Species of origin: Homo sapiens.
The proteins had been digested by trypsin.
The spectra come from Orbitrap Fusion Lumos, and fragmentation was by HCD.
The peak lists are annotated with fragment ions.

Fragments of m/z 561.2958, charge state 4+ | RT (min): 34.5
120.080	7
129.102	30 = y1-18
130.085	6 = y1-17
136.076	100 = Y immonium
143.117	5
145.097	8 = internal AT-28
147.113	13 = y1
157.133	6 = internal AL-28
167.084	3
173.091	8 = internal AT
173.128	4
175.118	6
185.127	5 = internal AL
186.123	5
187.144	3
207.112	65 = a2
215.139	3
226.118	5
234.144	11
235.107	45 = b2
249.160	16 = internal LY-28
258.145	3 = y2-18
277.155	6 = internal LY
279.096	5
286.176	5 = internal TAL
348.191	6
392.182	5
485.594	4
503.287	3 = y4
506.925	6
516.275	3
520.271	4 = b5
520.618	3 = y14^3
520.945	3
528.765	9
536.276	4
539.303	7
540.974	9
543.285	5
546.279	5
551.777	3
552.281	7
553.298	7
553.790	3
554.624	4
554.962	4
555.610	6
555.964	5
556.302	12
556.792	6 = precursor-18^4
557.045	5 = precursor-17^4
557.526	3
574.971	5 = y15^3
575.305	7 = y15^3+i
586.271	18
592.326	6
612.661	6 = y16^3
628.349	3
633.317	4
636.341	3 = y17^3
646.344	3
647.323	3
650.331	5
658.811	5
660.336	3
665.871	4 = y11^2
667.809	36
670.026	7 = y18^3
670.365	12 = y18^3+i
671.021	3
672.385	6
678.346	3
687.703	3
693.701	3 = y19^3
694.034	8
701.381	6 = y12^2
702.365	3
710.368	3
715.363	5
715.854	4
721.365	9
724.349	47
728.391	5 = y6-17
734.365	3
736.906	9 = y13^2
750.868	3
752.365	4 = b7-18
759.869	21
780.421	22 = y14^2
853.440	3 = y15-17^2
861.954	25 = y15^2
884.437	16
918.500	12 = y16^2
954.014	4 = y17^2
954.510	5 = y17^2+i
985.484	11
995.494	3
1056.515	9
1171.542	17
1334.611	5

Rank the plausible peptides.
YATALYSAASKQNKLEQVEK (firm)
Probably co-isolated: YALYDATYETKESK [z=3] - 234.144: y2 | 348.191: b3 | 592.326: y5 | 884.437: y7 | 985.484: y8 | 1056.515: y9 | 1171.542: y10 | 1334.611: y11